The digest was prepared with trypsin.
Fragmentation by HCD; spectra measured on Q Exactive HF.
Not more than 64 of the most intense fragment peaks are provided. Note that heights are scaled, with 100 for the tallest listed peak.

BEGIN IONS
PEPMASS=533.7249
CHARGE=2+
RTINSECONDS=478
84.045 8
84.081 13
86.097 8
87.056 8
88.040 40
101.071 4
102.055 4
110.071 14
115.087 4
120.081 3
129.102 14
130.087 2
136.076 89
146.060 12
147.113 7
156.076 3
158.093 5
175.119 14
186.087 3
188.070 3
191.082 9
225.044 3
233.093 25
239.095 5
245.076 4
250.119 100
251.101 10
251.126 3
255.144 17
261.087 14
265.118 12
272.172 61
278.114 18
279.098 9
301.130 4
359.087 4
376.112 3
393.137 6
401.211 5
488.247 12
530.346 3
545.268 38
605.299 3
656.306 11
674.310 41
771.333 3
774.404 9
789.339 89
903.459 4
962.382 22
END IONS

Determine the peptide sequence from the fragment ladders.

Charge 2+ and m/z 533.7249 put the neutral mass of the precursor at 1065.435 Da.

y series (read from the C-terminus; start 19.018, water plus a proton):
y1 175.119: +156.101 = R
y2 272.172: +97.053 = P
y3 401.211: +129.039 = E
y4 488.247: +87.036 = S
y5 545.268: +57.021 = G
y6 674.310: +129.042 = E
y7 789.339: +115.029 = D
From: last y ion; to: whole peptide (MH+); difference: 277.10 = a mass that would fit N + Y

Beginning at a proton (1.007), read the b ions from the N-terminus:
b2 278.114: +277.107 = a mass that would fit N + Y
b3 393.137: +115.023 = D

Partial sequence: [277.107 Da]DEGSEPR.

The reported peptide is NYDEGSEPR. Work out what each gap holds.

- NY: calculated 277.106, observed 277.107
Whole peptide: calculated 1065.436 Da, measured 1065.435.

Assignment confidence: firm
Assigned peaks:
a2+ 250.119
imm. Y 136.076
y7+ 789.339
y2+ 272.172
y6+ 674.310
imm. D 88.040
y5+ 545.268
b2+ 278.114
y2-NH3+ 255.144
y1+ 175.119
b2-NH3+ 261.087
y4+ 488.247
y6-H2O+ 656.306
internal-YD-CO 251.101
internal-YD 279.098
a1+ 87.056
imm. E-H2O 84.045
b3+ 393.137
y3+ 401.211
y1-NH3+ 158.093
imm. E 102.055
internal-DE 245.076
y7-H2O+ 771.333
b3-NH3+ 376.112